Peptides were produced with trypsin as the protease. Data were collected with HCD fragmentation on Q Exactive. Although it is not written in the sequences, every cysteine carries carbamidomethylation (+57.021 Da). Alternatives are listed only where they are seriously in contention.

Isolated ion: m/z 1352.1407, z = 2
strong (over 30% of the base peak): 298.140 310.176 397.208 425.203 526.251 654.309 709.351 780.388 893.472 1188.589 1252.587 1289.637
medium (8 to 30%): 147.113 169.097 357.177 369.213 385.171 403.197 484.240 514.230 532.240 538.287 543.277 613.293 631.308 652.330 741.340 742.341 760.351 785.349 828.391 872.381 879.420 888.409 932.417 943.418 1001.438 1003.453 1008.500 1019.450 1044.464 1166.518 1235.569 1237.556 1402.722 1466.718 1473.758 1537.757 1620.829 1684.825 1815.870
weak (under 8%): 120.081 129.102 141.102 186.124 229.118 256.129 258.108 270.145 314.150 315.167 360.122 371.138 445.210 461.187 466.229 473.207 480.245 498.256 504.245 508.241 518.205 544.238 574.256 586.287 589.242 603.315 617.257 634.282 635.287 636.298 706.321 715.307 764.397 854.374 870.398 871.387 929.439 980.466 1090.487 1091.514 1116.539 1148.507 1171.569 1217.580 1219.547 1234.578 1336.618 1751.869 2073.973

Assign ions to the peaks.
147.113 = y1; 310.176 = y2; 425.203 = y3; 538.287 = y4; 652.330 = y5; 709.351 = y6; 780.388 = y7; 893.472 = y8; 1008.500 = y9; 1252.587 = y11; 1466.718 = y13; 1537.757 = y14; 1684.825 = y15; 1815.870 = y16; 403.197 = b4; 532.240 = b5; 631.308 = b6; 760.351 = b7; 888.409 = b8; 1019.450 = b9; 1166.518 = b10; 1237.556 = b11; 129.102 = y1-H2O; 1188.589 = y11-CH4SO; 1234.578 = y11-H2O; 1235.569 = y11-NH3; 1289.637 = y12-CH4SO; 1336.618 = y12-NH3; 1402.722 = y13-CH4SO; 1473.758 = y14-CH4SO; 1620.829 = y15-CH4SO; 1751.869 = y16-CH4SO; 314.150 = b3-H2O; 514.230 = b5-H2O; 613.293 = b6-H2O; 742.341 = b7-H2O; 870.398 = b8-H2O; 871.387 = b8-NH3; 1001.438 = b9-H2O; 1148.507 = b10-H2O; 1219.547 = b11-H2O; 504.245 = a5; 603.315 = a6; 141.102 = int(PA-CO); 169.097 = int(PA); 229.118 = int(EV); 256.129 = int(SPA); 258.108 = int(EQ); 298.140 = int(PAE); 357.177 = int(VEQ); 360.122 = int(PM(ox)D); 385.171 = int(SPAE); 397.208 = int(PAEV); 473.207 = int(PM(ox)DL); 526.251 = int(PAEVE); 654.309 = int(PAEVEQ); 120.081 = immonium F

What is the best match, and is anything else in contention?
#1 FSPAEVEQMFALTPM(ox)DLAGNIDYK, confident, 99%

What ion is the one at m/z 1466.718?
m/z 1466.718 is y13: the last 13 residues (LTPMDLAGNIDYK), charge 1+.

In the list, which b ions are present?
b4, b5, b6, b7, b8, b9, b10 and b11.

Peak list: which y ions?
y1, y2, y3, y4, y5, y6, y7, y8, y9, y11, y13, y14, y15 and y16.